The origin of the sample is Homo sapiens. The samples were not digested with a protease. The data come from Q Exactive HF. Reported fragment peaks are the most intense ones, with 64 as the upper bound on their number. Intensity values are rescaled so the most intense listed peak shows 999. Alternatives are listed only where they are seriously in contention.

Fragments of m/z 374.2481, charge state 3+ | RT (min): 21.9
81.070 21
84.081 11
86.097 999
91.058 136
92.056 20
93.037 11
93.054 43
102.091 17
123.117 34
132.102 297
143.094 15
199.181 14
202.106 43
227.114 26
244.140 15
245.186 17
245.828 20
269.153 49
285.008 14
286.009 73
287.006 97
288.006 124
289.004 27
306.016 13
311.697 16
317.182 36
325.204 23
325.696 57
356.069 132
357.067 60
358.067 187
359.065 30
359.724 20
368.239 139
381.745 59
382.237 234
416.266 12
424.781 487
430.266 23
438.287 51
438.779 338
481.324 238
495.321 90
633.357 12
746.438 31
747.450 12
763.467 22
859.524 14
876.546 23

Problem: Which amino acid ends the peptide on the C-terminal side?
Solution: That is leucine or isoleucine (L/I).

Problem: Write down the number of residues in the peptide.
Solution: 9 residues in total.

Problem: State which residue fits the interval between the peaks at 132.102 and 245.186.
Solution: The gap is 113.084, which matches leucine or isoleucine (L/I), residue mass 113.084.

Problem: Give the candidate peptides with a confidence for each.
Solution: SRHRLLLLL, probability 99%

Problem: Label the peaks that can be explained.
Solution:
- Imm-L/I, 86.097
- b7 2+, 438.779
- y1, 132.102
- b6 2+, 382.237
- b8 2+, 495.321
- b5 2+, 325.696
- b4 2+, 269.153
- b5-NH3 2+, 317.182
- b6-NH3, 746.438
- b2-NH3, 227.114
- b7-NH3 2+, 430.266
- b7, 876.546
- b6, 763.467
- y2, 245.186
- b2, 244.140
- b7-NH3, 859.524
- b5-NH3, 633.357

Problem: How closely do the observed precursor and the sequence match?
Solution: The calculated m/z is 374.2486, so the error is -1.4 ppm.

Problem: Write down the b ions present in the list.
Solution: b2, b4, b5, b6, b7 and b8.